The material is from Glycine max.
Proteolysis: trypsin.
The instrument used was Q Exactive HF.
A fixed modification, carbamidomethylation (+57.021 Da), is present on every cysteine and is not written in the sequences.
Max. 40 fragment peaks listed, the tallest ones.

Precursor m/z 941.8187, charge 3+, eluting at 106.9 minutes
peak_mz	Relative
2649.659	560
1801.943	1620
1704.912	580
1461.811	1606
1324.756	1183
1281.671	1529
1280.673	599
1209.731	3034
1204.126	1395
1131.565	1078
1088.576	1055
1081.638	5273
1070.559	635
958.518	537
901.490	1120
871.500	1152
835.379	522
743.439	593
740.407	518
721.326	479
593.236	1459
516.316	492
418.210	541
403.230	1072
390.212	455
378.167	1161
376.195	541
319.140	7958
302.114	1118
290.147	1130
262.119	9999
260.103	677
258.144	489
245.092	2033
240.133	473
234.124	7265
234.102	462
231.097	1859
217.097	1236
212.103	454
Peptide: NFGVTEFINPNEHDKPIQQVIIDR, probability 0.99
Calculated monoisotopic mass: 2822.4351 Da; Mass error: -0.3 ppm; Explained intensity: 88%; Bond coverage: 16 of 23; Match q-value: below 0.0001; Observed mass: 2822.434 Da; Residues whose order the peaks leave open: N1-F2, T5-E6, F7-I8, N11-E12, P16-I17, Q19-V20, D23-R24
Peak identities: 212.103 -> internal-NP, 231.097 -> internal-TE, 234.124 -> a2, 240.133 -> internal-GVT-18, 245.092 -> b2-17, 258.144 -> internal-GVT, 262.119 -> b2, 290.147 -> y2, 302.114 -> b3-17, 319.140 -> b3, 378.167 -> internal-TEF, 390.212 -> a4, 403.230 -> y3, 418.210 -> b4, 516.316 -> y4, 593.236 -> internal-PNEHD, 721.326 -> internal-PNEHDK, 743.439 -> y6, 871.500 -> y7, 901.490 -> y15^2+, 958.518 -> y16^2+, 1081.638 -> y9, 1088.576 -> y18^2+, 1209.731 -> y10, 1281.671 -> y22^2+, 1324.756 -> y11, 1461.811 -> y12, 1704.912 -> y14, 1801.943 -> y15